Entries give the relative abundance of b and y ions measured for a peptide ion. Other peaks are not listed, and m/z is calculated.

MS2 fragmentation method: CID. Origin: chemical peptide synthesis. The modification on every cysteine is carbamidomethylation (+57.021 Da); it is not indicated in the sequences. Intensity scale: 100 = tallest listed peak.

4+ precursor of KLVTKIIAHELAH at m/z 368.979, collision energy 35
mz: 677.337, int: 5 y6
mz: 623.898, int: 2 b11^2+
mz: 616.362, int: 2 y11^2+
mz: 606.299, int: 3 y5
mz: 570.397, int: 7 b5
mz: 566.827, int: 15 y10^2+
mz: 516.303, int: 5 y9^2+
mz: 502.834, int: 8 b9^2+
mz: 469.241, int: 20 y4
mz: 452.256, int: 39 y8^2+
mz: 448.938, int: 100 y12^3+
mz: 442.302, int: 4 b4
mz: 439.947, int: 14 b12^3+
mz: 434.305, int: 9 b8^2+
mz: 416.268, int: 4 b11^3+
mz: 411.243, int: 38 y11^3+
mz: 398.786, int: 1 b7^2+
mz: 395.714, int: 73 y7^2+
mz: 378.221, int: 8 y10^3+
mz: 344.538, int: 4 y9^3+
mz: 342.244, int: 32 b6^2+
mz: 341.255, int: 13 b3
mz: 340.198, int: 13 y3
mz: 339.172, int: 33 y6^2+
mz: 335.559, int: 17 b9^3+
mz: 303.653, int: 15 y5^2+
mz: 301.840, int: 63 y8^3+
mz: 285.702, int: 2 b5^2+
mz: 264.145, int: 1 y7^3+
mz: 242.186, int: 1 b2
mz: 235.124, int: 3 y4^2+
mz: 228.499, int: 2 b6^3+
mz: 227.114, int: 12 y2
mz: 226.450, int: 11 y6^3+
mz: 156.077, int: 17 y1

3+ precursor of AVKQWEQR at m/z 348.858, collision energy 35
mz: 487.264, int: 12 y7^2+
mz: 437.730, int: 100 y6^2+
mz: 432.220, int: 3 y3
mz: 371.698, int: 3 b6^2+
mz: 309.653, int: 1 y4^2+
mz: 307.176, int: 2 b5^2+
mz: 303.178, int: 8 y2
mz: 171.113, int: 9 b2

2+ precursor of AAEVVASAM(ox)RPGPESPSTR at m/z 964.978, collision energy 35
mz: 1754.838, int: 3 b18
mz: 1653.790, int: 2 b17
mz: 1469.705, int: 9 b15
mz: 1388.659, int: 3 y13
mz: 1382.673, int: 56 b14
mz: 1301.627, int: 1 y12
mz: 1156.578, int: 3 b12
mz: 1083.554, int: 4 y10
mz: 1002.504, int: 20 b10
mz: 929.460, int: 6 y18^2+
mz: 927.453, int: 71 y9
mz: 893.941, int: 4 y17^2+
mz: 846.403, int: 2 b9
mz: 830.400, int: 6 y8
mz: 829.420, int: 30 y16^2+
mz: 783.883, int: 1 b16^2+
mz: 779.886, int: 4 y15^2+
mz: 773.379, int: 7 y7
mz: 735.356, int: 1 b15^2+
mz: 730.352, int: 3 y14^2+
mz: 699.367, int: 4 b8
mz: 694.833, int: 3 y13^2+
mz: 651.317, int: 3 y12^2+
mz: 628.330, int: 3 b7
mz: 547.283, int: 100 y5
mz: 542.281, int: 3 y10^2+
mz: 541.298, int: 4 b6
mz: 470.261, int: 6 b5
mz: 460.251, int: 13 y4
mz: 371.193, int: 6 b4
mz: 363.199, int: 2 y3

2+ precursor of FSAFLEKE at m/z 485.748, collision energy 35
mz: 823.420, int: 42 y7
mz: 736.388, int: 100 y6
mz: 695.340, int: 20 b6
mz: 665.350, int: 49 y5
mz: 566.297, int: 10 b5
mz: 518.282, int: 45 y4
mz: 453.213, int: 16 b4
mz: 412.221, int: 4 b7^2+
mz: 405.198, int: 25 y3
mz: 368.697, int: 5 y6^2+
mz: 306.145, int: 8 b3
mz: 276.155, int: 19 y2
mz: 235.108, int: 34 b2
mz: 148.060, int: 9 y1

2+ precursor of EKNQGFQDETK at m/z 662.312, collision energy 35
mz: 1177.512, int: 40 b10
mz: 1076.464, int: 20 b9
mz: 1066.480, int: 100 y9
mz: 952.437, int: 20 y8
mz: 947.422, int: 40 b8
mz: 824.378, int: 100 y7
mz: 767.357, int: 20 y6
mz: 620.289, int: 80 y5
mz: 597.791, int: 40 y10^2+
mz: 589.260, int: 40 b10^2+
mz: 533.744, int: 40 y9^2+
mz: 500.246, int: 20 b4
mz: 492.230, int: 40 y4
mz: 416.701, int: 80 b7^2+
mz: 377.203, int: 40 y3
mz: 352.672, int: 60 b6^2+
mz: 248.160, int: 40 y2

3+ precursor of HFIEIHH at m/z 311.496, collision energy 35
mz: 640.345, int: 2 b5
mz: 535.262, int: 8 y4
mz: 527.261, int: 62 b4
mz: 406.220, int: 40 y3
mz: 398.219, int: 56 b3
mz: 389.206, int: 17 b6^2+
mz: 324.677, int: 3 y5^2+
mz: 293.136, int: 31 y2
mz: 285.135, int: 16 b2
mz: 268.135, int: 7 y4^2+
mz: 264.134, int: 7 b4^2+
mz: 203.614, int: 100 y3^2+
mz: 156.077, int: 25 y1
mz: 147.071, int: 4 y2^2+

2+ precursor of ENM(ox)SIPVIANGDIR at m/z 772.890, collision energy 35
mz: 1154.653, int: 2 y11
mz: 1067.621, int: 2 y10
mz: 971.487, int: 1 b9
mz: 954.537, int: 100 y9
mz: 900.450, int: 2 b8
mz: 758.416, int: 7 y7
mz: 645.331, int: 8 y6
mz: 591.244, int: 17 b5
mz: 574.294, int: 11 y5
mz: 460.251, int: 5 y4
mz: 391.128, int: 2 b3
mz: 288.203, int: 2 y2

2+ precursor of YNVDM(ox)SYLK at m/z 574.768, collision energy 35
mz: 1002.424, int: 9 b8
mz: 985.466, int: 18 y8
mz: 889.340, int: 4 b7
mz: 871.423, int: 100 y7
mz: 772.355, int: 80 y6
mz: 726.276, int: 3 b6
mz: 657.328, int: 17 y5
mz: 639.244, int: 5 b5
mz: 510.292, int: 15 y4
mz: 493.237, int: 8 y8^2+
mz: 492.209, int: 11 b4
mz: 436.215, int: 5 y7^2+
mz: 423.260, int: 5 y3
mz: 386.681, int: 7 y6^2+
mz: 377.182, int: 16 b3
mz: 329.167, int: 2 y5^2+
mz: 278.114, int: 64 b2
mz: 260.197, int: 4 y2
mz: 255.650, int: 2 y4^2+

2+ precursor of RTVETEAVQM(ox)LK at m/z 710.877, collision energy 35
mz: 1274.641, int: 34 b11
mz: 1264.645, int: 8 y11
mz: 1163.598, int: 3 y10
mz: 1161.557, int: 31 b10
mz: 1064.529, int: 3 y9
mz: 1014.521, int: 77 b9
mz: 935.487, int: 21 y8
mz: 886.463, int: 100 b8
mz: 834.439, int: 5 y7
mz: 787.394, int: 66 b7
mz: 716.357, int: 31 b6
mz: 637.824, int: 4 b11^2+
mz: 634.359, int: 12 y5
mz: 587.315, int: 10 b5
mz: 581.282, int: 64 b10^2+
mz: 535.291, int: 15 y4
mz: 507.764, int: 12 b9^2+
mz: 486.267, int: 42 b4
mz: 468.247, int: 1 y8^2+
mz: 443.735, int: 18 b8^2+
mz: 407.232, int: 24 y3
mz: 394.201, int: 14 b7^2+
mz: 358.682, int: 1 b6^2+
mz: 357.224, int: 5 b3
mz: 260.197, int: 15 y2
mz: 258.156, int: 4 b2

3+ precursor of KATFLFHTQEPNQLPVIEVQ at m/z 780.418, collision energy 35
mz: 1097.089, int: 100 b19^2+
mz: 1047.555, int: 75 b18^2+
mz: 1039.578, int: 1 y9
mz: 983.033, int: 42 b17^2+
mz: 926.491, int: 28 b16^2+
mz: 828.431, int: 57 b14^2+
mz: 797.477, int: 2 y7
mz: 771.889, int: 5 b13^2+
mz: 707.859, int: 2 b12^2+
mz: 684.393, int: 15 y6
mz: 602.311, int: 3 b10^2+
mz: 488.271, int: 3 y4
mz: 375.187, int: 2 y3
mz: 246.145, int: 3 y2